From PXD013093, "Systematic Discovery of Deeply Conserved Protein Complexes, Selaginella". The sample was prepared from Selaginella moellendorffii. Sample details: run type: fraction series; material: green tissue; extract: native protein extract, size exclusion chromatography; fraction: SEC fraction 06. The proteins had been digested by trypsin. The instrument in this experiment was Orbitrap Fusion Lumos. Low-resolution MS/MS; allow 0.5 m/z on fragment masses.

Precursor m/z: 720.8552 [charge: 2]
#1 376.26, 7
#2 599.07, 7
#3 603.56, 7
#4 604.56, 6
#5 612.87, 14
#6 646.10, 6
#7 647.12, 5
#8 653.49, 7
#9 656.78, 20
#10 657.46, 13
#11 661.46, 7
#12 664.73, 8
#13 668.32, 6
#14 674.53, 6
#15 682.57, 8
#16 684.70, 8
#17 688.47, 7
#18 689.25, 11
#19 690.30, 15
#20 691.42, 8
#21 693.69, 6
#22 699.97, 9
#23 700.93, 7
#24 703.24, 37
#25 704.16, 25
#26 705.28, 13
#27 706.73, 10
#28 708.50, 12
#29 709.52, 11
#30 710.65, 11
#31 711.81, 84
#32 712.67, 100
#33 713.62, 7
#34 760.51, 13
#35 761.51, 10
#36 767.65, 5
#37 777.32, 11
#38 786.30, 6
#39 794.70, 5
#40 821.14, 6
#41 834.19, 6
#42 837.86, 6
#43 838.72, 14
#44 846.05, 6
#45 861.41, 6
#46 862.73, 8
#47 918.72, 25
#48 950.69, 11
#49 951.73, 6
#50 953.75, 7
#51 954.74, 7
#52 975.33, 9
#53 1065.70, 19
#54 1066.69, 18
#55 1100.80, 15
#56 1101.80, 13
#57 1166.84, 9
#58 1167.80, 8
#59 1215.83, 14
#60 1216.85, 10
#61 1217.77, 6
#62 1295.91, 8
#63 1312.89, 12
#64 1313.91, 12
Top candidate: KPDFDAYIDTQK (prob. 0.99)
Molecular formula: C65H97N15O22
Error: +1.8 ppm
Matched intensity: 32%
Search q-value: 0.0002
Observed mass: 1439.696 Da
Peaks accounted for:
y5: 604.56
y6: 767.65
y7: 838.72
y8: 953.75
y9: 1100.80
y10: 1215.83
y11: 1312.89
b5: 603.56
b6: 674.53
b8: 950.69
b9: 1065.70
b10: 1166.84
y11-NH3: 1295.91
p-H2O++: 711.81
b8 iso1: 951.73
y9 iso1: 1101.80
y10 iso1: 1216.85
y11 iso1: 1313.91